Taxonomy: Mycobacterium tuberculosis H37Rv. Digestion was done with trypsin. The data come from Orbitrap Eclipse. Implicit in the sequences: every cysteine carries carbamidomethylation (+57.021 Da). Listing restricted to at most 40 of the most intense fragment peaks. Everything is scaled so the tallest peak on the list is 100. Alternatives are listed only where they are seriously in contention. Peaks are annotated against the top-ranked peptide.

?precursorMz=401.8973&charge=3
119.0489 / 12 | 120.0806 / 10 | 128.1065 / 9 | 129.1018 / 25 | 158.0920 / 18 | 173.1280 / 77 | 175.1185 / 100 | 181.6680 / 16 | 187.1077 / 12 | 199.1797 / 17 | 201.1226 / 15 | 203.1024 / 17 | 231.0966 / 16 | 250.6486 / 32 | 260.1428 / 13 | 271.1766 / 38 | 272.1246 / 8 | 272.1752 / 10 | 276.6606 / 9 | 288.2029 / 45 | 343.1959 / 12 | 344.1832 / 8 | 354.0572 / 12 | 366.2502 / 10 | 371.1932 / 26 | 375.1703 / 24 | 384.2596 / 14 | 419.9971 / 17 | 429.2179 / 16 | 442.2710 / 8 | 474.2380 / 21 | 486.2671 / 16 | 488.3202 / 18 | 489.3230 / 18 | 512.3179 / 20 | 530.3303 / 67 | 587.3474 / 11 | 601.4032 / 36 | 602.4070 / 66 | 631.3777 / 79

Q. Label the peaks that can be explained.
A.
  175.1185 y1
  288.2029 y2
  530.3303 y4
  631.3777 y5
  260.1428 b2
  375.1703 b3
  474.2380 b4
  158.0920 y1-NH3
  271.1766 y2-NH3
  384.2596 y3-NH3
  512.3179 y4-H2O
  173.1280 internal-VT-CO
  201.1226 internal-VT
  203.1024 internal-TE-CO
  231.0966 internal-TE
  343.1959 internal-KDV
  344.1832 internal-TEL

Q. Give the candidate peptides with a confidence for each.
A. MKDVVTELLR
Confidence: 99%

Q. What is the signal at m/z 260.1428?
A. That's b2 at m/z 260.1428, in other words the first 2 residues (MK), charge 1+.